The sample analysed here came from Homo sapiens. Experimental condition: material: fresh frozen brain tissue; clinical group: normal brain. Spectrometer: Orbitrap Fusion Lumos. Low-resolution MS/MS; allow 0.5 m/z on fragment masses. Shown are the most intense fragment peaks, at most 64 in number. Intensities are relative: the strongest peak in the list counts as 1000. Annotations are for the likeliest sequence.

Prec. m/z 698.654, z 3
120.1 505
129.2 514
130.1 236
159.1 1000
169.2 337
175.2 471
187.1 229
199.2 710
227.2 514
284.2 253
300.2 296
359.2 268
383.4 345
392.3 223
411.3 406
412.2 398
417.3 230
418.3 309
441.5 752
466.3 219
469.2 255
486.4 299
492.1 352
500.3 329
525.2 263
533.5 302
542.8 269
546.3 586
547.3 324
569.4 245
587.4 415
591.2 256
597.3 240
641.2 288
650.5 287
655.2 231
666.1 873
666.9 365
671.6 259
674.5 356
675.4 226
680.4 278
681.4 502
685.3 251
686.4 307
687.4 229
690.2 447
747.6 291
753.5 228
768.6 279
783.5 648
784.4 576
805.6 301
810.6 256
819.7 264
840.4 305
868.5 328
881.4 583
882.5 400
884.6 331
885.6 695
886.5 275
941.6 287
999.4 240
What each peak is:
ion	m/z
y1 +R	175.2
y3 +LE	417.3
y5 +ST(+79.97)	685.3
y7 +PV	881.4
y7^2	441.5
y8^2 +T	492.1
y11^2 +HFI	690.2
y12^2 +N	747.6
y14^2 +NQ	868.5
b3 +DGW	359.2
b8	999.4
y5-H3PO4	587.4
y6-H3PO4	686.4
y7-H3PO4	783.5
y14-H3PO4^2	819.7
b8^2 or y4-H3PO4	500.3
precursor-H3PO4^3	666.1
immonium F	120.1
immonium W	159.1
y7+i	882.5
Ranked matches:
1) DGWNQNHFITPVST(+79.97)LER (65%)
2) DGWNQNHFITPVS(+79.97)TLER (30%)
These differ only in where the modification sits.
Protein match: Plakophilin-4 (PKP4, Q99569); Protein positions: 1004-1020; Precursor neutral mass: 2092.940 Da